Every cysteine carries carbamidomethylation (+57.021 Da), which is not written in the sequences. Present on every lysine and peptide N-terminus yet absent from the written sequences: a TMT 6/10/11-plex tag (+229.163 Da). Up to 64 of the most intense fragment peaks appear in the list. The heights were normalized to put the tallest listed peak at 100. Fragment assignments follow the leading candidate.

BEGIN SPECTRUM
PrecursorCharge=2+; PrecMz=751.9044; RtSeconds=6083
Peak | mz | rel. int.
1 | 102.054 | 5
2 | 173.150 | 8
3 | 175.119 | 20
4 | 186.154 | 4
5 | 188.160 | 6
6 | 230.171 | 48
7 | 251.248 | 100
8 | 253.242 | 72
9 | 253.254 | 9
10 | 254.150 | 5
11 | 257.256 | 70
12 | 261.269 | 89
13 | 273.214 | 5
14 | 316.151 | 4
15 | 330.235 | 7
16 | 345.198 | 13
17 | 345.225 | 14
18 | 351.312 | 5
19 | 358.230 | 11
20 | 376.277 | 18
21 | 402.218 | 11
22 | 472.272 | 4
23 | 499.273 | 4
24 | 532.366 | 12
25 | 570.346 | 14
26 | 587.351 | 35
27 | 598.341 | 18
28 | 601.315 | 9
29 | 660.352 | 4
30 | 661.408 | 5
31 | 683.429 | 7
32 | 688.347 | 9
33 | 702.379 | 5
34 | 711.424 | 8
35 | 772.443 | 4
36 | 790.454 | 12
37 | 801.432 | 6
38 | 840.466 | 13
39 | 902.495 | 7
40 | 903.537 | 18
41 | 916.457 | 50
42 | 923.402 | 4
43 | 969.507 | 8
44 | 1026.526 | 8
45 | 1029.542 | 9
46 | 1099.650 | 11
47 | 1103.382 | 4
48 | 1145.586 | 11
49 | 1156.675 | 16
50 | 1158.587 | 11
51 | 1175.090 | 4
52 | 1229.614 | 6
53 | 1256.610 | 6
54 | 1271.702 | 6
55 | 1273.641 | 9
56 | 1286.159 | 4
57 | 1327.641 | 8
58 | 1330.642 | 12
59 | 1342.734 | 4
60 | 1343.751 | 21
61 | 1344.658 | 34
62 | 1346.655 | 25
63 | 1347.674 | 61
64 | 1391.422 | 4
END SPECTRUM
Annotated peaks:
y1 175.119
y3 345.225
y5 587.351
y6 702.379
y8 902.495
y10 1145.586
b1 358.230
b2 472.272
b3 601.315
b4 688.347
b5 801.432
b6 916.457
b7 1029.542
b8 1158.587
b9 1229.614
a1 330.235
a4 660.352
internal-SLD 316.151
imm. E 102.054
whole tag 230.171
Peptide: QNESLDLEAVR
Match confidence: high
Chemical formula: C60[13C]4H108N17[15N]O23 | Mass error: +0.2 ppm | Intensity explained: 26% | Measured neutral mass: 1501.794 Da | Order not shown by the fragments: none

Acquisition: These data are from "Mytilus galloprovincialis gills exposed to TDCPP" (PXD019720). Organism(s): Mytilus galloprovincialis. Experimental condition: run type: fraction series; material: gills; mixed conditions: control, solvent control (acetone) and TDCPP 10 µg/L at 7 and 28 days; extract: high pH reversed-phase peptide fraction; fraction: fraction 1. The sample was digested using trypsin. Source instrument: LTQ Orbitrap Elite.